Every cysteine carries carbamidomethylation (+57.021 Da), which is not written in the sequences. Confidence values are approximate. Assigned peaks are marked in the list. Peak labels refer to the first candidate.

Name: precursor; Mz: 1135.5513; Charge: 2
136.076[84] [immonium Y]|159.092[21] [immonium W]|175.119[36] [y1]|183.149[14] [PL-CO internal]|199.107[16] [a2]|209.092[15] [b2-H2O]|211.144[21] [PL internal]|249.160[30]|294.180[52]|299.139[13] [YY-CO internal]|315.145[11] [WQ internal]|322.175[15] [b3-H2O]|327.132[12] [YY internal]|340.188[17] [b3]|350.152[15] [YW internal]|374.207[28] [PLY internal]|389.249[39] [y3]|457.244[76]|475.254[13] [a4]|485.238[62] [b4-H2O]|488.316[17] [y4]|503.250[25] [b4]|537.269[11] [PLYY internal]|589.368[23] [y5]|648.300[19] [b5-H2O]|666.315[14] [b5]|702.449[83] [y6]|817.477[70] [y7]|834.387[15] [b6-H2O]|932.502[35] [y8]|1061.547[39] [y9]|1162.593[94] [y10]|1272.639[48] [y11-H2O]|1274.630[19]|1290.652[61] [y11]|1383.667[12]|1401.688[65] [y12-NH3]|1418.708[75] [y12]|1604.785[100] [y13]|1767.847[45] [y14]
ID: EPLYYWQQTEDDLTVTIR
Posterior probability: 99%
PTMs: none
Elemental formula: C103H152N24O34
Error: -1.0 ppm
Bonds covered: 14 of 17
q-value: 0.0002
Residues whose order the peaks leave open: E1-L3, T16-I17

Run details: Recorded for this sample: material: cells. The enzyme used for digestion was trypsin. Instrument of acquisition: Orbitrap Fusion Lumos.